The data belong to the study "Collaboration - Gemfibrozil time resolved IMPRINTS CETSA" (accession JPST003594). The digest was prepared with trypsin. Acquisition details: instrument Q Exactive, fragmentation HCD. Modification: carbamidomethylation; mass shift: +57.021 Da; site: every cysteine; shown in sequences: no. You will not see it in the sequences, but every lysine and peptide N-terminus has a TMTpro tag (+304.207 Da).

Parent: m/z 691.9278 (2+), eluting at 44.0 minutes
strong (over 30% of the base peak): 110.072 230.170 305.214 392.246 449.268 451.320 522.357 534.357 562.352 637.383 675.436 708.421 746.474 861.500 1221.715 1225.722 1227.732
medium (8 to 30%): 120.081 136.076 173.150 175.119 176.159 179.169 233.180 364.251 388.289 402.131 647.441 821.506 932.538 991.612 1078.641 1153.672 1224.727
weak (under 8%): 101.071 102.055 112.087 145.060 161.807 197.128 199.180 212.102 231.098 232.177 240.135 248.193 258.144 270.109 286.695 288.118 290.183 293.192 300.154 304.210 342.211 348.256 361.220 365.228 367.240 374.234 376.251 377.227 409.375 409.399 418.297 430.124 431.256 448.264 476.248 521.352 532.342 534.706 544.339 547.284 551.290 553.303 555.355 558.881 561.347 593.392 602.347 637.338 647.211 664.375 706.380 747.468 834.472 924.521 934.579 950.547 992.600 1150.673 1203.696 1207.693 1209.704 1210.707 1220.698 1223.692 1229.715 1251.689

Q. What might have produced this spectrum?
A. {"SGLIADAK": "99%"}

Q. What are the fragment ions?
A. int(IAD) 300.154; tag ion 305.214; a1 364.251; b1 392.246; b2-H2O 431.256; b2 449.268; y1 451.320; y2 522.357; a3 534.357; b3-H2O 544.339; b3 562.352; y3 637.383; a4 647.441; b4 675.436; y4 708.421; b5 746.474; y5 821.506; b6 861.500; b7 932.538; y7 991.612

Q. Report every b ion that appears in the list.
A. b1, b2, b3, b4, b5, b6 and b7.

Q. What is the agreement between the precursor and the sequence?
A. The computed m/z is 691.9286; the error is therefore -1.1 ppm.